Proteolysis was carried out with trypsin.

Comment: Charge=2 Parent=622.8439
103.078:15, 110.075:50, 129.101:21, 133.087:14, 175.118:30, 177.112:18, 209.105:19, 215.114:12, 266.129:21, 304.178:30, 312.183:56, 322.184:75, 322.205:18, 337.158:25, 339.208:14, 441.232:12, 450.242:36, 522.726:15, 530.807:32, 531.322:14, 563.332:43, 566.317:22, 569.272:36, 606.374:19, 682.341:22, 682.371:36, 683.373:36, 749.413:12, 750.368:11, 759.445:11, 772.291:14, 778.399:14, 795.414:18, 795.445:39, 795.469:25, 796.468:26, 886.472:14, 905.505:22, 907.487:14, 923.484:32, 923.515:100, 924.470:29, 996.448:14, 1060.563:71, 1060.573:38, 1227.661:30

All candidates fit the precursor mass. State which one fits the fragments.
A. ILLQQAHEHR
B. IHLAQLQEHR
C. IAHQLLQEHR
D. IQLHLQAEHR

Option C, IAHQLLQEHR. How many b and y ions does each candidate match? 2 for A, 6 for B, 10 for C and 2 for D.

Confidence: 0.99
Fragment annotation:
175.118  y1
209.105  internal AH
304.178  b3-18
312.183  y2
322.184  b3
337.158  internal AHQ
450.242  b4
563.332  b5
569.272  y4
682.371  y5
795.445  y6
905.505  y7-18
923.515  y7
1060.563  y8